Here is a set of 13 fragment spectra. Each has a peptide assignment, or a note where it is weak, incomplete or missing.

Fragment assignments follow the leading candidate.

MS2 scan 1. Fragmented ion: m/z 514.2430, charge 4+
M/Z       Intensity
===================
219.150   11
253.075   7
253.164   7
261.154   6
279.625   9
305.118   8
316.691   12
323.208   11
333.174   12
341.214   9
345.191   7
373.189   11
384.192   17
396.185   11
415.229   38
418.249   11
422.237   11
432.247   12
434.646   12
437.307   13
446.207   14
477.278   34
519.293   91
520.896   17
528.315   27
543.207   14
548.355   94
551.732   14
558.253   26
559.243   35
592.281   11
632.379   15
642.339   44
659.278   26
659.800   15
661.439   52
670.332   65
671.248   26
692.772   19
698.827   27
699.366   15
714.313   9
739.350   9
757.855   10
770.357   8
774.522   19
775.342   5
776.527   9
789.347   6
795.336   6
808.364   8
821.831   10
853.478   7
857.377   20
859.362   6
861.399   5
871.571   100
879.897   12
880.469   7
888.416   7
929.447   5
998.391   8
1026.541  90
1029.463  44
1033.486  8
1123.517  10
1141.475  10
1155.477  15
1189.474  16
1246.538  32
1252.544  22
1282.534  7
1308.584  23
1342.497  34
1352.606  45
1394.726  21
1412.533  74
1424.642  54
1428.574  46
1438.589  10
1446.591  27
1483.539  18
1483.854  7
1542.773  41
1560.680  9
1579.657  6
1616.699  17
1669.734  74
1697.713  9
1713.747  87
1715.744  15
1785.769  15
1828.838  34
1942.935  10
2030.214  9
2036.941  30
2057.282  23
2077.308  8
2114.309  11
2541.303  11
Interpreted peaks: 1713.747 (y15), 1428.574 (y12-H2O), 477.278 (b5-H2O), 1446.591 (y12), 659.278 (y11++), 857.377 (y15++), 1616.699 (y14), 551.732 (y9++), 432.247 (y4), 333.174 (y3), 323.208 (b3-H2O), 592.281 (y5), 341.214 (b3)
Assignment: QVIPGLEQSLLDMC(cam)VGEK and a calcium ion in place of two protons (+37.947 Da), position not fixed by the fragments
ID confidence: 90%

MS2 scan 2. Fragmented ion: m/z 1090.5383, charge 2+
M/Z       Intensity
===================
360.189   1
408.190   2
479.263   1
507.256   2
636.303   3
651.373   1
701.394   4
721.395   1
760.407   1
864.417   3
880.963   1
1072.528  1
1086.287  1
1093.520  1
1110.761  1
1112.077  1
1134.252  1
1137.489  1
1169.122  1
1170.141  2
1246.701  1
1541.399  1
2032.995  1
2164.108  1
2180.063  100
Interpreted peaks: 2180.063 (precursor), 701.394 (y6), 864.417 (b7), 636.303 (b5), 507.256 (b4), 408.190 (b3), 479.263 (a4), 2032.995 (y17)
Assignment: FPYVELDLHSYDLGIENR
ID confidence: 90%
Cleavages seen: 6 of 17; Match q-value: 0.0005

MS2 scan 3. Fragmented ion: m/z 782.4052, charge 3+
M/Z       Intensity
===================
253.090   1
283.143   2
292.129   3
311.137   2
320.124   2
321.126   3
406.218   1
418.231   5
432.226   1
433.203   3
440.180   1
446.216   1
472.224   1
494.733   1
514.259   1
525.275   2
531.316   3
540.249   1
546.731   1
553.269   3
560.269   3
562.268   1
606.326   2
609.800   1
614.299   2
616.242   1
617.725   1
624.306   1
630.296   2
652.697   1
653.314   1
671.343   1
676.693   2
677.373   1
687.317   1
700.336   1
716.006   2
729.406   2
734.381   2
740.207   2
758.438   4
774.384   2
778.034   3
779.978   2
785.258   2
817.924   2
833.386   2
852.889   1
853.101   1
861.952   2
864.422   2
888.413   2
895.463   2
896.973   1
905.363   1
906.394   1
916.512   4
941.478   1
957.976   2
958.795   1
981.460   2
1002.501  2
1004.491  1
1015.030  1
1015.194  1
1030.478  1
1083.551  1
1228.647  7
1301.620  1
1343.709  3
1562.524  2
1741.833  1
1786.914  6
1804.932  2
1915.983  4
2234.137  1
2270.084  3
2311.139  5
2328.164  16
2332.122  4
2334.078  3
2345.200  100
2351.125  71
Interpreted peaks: no ion series assigned
Assignment: unknown

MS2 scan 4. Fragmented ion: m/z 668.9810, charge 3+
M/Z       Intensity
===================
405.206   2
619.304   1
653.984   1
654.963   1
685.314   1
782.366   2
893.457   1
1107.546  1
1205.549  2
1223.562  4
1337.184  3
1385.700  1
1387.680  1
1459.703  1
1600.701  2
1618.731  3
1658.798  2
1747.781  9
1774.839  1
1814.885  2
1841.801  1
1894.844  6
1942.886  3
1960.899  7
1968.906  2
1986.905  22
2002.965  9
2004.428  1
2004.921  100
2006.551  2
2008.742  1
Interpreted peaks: 2004.921 (precursor), 1223.562 (b10), 782.366 (y6), 1205.549 (b10-H2O), 405.206 (y3), 1600.701 (b13), 1774.839 (y14), 619.304 (y5)
Assignment: ETLVYLTHLDYVDTER + a potassium ion in place of a proton (+37.956 Da) (site open)
ID confidence: 40%

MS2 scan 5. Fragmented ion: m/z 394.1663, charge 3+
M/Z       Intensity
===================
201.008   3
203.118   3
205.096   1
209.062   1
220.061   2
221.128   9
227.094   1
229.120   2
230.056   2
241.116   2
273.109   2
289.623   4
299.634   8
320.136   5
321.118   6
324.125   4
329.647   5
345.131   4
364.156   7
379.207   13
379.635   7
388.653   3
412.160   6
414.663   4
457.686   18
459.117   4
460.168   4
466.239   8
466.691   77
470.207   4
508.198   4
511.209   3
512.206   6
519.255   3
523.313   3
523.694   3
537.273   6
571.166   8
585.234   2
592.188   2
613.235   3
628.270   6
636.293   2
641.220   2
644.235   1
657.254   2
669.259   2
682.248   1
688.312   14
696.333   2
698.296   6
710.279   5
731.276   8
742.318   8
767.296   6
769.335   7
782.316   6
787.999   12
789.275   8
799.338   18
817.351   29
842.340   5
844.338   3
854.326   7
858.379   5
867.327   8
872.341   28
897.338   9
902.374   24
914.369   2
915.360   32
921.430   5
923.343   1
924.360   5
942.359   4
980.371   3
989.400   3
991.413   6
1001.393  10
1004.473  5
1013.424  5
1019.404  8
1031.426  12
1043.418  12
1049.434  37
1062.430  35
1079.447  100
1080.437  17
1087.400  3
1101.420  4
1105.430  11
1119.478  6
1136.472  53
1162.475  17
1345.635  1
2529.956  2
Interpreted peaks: 1079.447 (y9), 466.691 (y8++), 1062.430 (y9-NH3), 915.360 (y8-NH3), 817.351 (y7), 457.686 (y8-H2O++), 799.338 (y7-H2O), 379.207 (y3), 221.128 (a2), 466.239 (y4), 364.156 (b3), 537.273 (y5), 914.369 (y8-H2O)
Assignment: TFDEIASGFR and a calcium ion in place of two protons (+37.947 Da), position not fixed by the fragments
ID confidence: 90%

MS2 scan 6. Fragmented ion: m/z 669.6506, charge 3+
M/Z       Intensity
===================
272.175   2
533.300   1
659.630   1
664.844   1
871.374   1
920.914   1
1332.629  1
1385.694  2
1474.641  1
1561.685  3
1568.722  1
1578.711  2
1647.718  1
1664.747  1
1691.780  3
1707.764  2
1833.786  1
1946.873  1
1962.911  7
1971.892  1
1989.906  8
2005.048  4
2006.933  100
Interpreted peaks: no ion series assigned
Assignment: not identified

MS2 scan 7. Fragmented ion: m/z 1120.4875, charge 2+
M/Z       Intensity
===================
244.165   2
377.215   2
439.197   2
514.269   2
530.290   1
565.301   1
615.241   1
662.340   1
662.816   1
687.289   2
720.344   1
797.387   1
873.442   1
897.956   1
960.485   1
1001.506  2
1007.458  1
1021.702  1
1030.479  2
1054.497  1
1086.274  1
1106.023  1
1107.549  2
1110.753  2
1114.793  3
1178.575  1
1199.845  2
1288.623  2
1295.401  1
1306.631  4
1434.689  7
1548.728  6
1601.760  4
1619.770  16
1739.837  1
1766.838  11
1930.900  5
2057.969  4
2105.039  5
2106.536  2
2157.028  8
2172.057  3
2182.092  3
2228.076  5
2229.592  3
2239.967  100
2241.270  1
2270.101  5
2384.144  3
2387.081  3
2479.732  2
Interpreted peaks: 2239.967 (precursor), 514.269 (y4), 377.215 (y3), 1007.458 (y16++), 615.241 (b5)
Assignment: PEMQEAFFQC(cam)QVC(cam)AHTTR
ID confidence: 60%

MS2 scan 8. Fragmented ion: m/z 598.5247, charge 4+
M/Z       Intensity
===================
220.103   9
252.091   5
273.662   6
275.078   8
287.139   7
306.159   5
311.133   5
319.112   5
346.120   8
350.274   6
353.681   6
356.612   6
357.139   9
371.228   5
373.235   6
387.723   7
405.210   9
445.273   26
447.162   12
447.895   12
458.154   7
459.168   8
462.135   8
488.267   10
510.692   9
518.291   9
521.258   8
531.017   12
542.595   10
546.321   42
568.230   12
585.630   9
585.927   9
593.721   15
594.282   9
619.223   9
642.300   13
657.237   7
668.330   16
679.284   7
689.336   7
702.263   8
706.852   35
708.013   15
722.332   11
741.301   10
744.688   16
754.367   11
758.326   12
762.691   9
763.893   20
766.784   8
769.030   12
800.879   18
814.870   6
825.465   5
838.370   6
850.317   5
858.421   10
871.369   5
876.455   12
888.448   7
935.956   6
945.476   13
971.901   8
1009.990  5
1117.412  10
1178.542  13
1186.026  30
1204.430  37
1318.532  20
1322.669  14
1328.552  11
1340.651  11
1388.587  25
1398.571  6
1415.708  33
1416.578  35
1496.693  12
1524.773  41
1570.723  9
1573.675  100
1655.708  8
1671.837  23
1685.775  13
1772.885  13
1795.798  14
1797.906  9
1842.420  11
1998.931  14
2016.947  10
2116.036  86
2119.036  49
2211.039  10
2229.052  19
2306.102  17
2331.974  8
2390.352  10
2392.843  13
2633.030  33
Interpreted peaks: no ion series assigned
Assignment: unassigned

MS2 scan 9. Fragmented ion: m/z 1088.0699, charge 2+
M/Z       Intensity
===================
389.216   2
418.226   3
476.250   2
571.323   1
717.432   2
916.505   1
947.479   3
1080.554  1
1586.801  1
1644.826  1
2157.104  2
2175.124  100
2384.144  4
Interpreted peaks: 2175.124 (precursor), 947.479 (b8), 418.226 (y4), 389.216 (b3), 476.250 (b4), 717.432 (b6), 1586.801 (y15), 916.505 (y9), 571.323 (b5-H2O), 1644.826 (b15)
Assignment: FIQSLKDDPSQSANLLAEAK
ID confidence: 90%
Cleavages seen: 8 of 19; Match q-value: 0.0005

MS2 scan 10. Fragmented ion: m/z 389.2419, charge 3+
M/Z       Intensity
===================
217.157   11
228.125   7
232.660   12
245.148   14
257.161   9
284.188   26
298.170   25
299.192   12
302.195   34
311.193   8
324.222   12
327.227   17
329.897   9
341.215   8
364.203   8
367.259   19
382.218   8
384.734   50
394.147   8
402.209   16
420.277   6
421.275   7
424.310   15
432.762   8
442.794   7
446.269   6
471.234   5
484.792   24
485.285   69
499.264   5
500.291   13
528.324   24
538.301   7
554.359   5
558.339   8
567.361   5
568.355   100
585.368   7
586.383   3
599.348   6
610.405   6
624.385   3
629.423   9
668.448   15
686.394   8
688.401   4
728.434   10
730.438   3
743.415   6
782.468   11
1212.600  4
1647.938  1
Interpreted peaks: 568.355 (b6)
Assignment: IAGRAVLIAGQP
ID confidence: 60%

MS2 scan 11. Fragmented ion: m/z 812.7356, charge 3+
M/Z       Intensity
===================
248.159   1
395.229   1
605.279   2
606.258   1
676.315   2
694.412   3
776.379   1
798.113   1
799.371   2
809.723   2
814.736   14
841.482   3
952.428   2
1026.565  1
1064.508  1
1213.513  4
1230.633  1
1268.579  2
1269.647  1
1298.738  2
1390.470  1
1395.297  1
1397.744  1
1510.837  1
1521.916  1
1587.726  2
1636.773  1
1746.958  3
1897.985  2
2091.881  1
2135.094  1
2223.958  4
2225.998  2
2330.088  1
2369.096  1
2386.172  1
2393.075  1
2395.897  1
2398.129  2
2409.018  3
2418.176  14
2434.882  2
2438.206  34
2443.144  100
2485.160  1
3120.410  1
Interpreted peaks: 841.482 (y7), 1746.958 (y15), 694.412 (y6), 2135.094 (y18), 1510.837 (y13), 1026.565 (y9), 1397.744 (y12), 395.229 (y3), 1269.647 (y11), 248.159 (y2)
Assignment: EGDC(cam)DIHVLKQDGQFSVLFTK
ID confidence: 90%
Cleavages seen: 10 of 20; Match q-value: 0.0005

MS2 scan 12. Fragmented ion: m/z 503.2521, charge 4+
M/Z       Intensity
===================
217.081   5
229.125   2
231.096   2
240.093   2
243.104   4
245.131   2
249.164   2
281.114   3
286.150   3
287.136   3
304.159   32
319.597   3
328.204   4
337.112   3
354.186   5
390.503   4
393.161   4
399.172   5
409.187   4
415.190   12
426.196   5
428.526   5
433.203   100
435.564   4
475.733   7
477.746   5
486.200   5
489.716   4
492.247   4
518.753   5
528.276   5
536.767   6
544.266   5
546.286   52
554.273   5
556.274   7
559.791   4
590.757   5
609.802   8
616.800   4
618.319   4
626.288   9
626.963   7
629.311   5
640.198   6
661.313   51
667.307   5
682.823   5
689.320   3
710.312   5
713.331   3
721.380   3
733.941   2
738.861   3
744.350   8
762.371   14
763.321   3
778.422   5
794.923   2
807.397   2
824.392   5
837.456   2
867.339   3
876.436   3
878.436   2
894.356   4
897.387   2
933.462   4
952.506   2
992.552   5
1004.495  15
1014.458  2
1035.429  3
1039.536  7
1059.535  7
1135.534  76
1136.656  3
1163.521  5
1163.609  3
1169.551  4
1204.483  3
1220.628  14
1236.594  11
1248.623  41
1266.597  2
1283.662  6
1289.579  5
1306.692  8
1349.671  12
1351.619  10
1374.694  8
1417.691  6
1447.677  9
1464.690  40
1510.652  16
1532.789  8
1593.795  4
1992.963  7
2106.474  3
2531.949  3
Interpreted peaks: no ion series assigned
Assignment: no confident match

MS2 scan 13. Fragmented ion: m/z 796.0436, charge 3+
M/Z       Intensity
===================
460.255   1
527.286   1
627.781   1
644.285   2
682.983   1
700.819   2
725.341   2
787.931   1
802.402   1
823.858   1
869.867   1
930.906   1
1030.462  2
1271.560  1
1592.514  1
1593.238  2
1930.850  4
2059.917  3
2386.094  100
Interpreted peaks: 2386.094 (precursor), 1930.850 (y18), 460.255 (y4), 802.402 (y7), 823.858 (y14++), 1271.560 (b12), 527.286 (b5)
Assignment: DVLQAAAAEHQDQGQEVNGEVR plus a sodium ion in place of a proton (+21.982 Da), site not determined
ID confidence: 40%

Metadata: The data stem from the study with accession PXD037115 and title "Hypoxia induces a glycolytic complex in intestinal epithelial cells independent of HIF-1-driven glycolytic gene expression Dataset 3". Derived from Homo sapiens. The study asks how hypoxia promotes glycolysis beyond HIF-1-driven transcription of glycolytic enzymes. Rate-limiting glycolytic enzymes were immunoprecipitated from Caco-2 intestinal epithelial cells kept in normoxia or hypoxia (1% O2), and their interactomes were analysed by mass spectrometry. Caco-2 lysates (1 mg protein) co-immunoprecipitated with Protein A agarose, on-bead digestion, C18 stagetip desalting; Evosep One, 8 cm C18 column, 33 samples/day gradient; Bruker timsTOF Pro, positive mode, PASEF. Digestion was done with trypsin. Processing: isotope clusters collapsed and converted to charge 1; other peaks left as measured.